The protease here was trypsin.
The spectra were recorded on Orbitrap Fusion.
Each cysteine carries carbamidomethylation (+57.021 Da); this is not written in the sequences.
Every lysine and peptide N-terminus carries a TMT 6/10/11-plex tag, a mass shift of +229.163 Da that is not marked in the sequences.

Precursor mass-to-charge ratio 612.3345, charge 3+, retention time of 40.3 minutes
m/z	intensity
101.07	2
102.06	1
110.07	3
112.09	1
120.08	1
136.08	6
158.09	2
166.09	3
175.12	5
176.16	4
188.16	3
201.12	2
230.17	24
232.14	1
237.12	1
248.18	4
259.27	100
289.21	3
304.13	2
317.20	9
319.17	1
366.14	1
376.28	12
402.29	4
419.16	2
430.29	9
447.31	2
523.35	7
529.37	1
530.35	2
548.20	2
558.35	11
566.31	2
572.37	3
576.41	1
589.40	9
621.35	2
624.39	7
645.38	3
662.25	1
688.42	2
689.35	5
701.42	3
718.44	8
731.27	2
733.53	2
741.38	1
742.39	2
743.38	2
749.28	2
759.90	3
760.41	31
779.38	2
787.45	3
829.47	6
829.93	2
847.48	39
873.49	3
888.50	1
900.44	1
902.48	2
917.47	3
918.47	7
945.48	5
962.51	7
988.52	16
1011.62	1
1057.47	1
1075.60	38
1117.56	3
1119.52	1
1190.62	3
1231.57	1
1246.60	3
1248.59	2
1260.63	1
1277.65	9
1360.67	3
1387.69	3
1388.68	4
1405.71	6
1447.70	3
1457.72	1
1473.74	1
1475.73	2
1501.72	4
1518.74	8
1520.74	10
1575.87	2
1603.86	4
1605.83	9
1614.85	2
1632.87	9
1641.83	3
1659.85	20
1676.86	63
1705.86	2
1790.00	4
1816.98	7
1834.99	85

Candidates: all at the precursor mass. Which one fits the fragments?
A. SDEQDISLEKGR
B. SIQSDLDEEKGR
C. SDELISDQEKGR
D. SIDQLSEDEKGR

B fits best.

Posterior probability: 99%
Annotation: 175.12 = y1; 232.14 = y2; 589.40 = y3; 718.44 = y4; 847.48 = y5; 962.51 = y6; 1075.60 = y7; 1190.62 = y8; 1277.65 = y9; 1405.71 = y10; 759.90 = y11^2+; 317.20 = b1; 430.29 = b2; 558.35 = b3; 645.38 = b4; 760.41 = b5; 873.49 = b6; 988.52 = b7; 1117.56 = b8; 1246.60 = b9; 1603.86 = b10; 158.09 = y1-NH3; 572.37 = y3-NH3; 701.42 = y4-NH3; 829.47 = y5-H2O; 945.48 = y6-NH3; 1260.63 = y9-NH3; 1388.68 = y10-NH3; 742.39 = b5-H2O; 743.38 = b5-NH3; 289.21 = a1; 402.29 = a2; 530.35 = a3; 1575.87 = a10; 1834.99 = precursor; 101.07 = imm. Q; 102.06 = imm. E; 112.09 = imm. R-NH3; 230.17 = tag ion